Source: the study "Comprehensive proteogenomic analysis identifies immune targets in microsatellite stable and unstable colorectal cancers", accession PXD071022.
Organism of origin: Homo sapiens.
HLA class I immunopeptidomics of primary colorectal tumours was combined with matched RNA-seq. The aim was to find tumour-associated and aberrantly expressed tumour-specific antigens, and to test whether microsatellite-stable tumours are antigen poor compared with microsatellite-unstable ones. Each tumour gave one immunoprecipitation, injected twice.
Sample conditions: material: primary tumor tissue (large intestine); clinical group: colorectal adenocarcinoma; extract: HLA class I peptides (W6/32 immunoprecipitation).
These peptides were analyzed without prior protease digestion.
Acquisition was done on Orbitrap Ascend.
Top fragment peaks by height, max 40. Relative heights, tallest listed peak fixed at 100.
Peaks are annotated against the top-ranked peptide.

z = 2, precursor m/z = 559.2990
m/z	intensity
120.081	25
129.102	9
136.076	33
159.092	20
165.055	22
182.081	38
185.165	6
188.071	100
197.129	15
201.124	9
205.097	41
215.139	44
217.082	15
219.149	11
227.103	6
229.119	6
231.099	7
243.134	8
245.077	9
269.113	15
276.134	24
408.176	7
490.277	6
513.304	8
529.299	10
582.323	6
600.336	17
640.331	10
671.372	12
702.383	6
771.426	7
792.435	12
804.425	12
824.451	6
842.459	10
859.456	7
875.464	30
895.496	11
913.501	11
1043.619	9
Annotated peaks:
205.097 → y1 +W
276.134 → y2 +A
804.425 → y7
875.464 → y8 +A
243.134 → b2 +EL
529.299 → b5 +ASK
771.426 → b7 +EL
842.459 → b8 +A
913.501 → b9 +A
640.331 → b6-H2O
824.451 → b8-H2O
895.496 → b9-H2O
215.139 → a2
159.092 → W immonium
Call: ELASKELAAW
Chance of being right: 99%
Mods: none
Mass error: +1.7 ppm
Bond coverage: 6 of 9
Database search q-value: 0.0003
Source protein: PHD finger protein 3 (PHF3, Q92576)
Taxon: Homo sapiens